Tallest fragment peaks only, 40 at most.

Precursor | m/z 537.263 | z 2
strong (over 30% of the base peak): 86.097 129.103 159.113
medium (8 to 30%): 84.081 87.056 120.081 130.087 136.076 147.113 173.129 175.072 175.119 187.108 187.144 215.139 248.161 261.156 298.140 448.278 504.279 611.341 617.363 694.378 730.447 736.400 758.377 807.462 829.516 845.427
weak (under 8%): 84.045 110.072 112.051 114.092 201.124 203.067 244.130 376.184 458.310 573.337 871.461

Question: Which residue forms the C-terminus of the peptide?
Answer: K, that is, lysine.

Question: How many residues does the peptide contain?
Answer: Residues: 9.

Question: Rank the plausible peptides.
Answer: DSLM(+15.99)YSLTK
Reliability: 0.99

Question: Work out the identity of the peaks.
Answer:
ion	m/z
imm(K-NH3)	84.08
imm(L/I)	86.10
y1-H2O	129.10
y1-NH3	130.09
imm(Y)	136.08
y1	147.11
a2	175.07
b2	203.07
y2	248.16
b3-H2O	298.14
y4	448.28
y5	611.34
y6-CH4SO	694.38
y6	758.38
y7-CH4SO	807.46
y7	871.46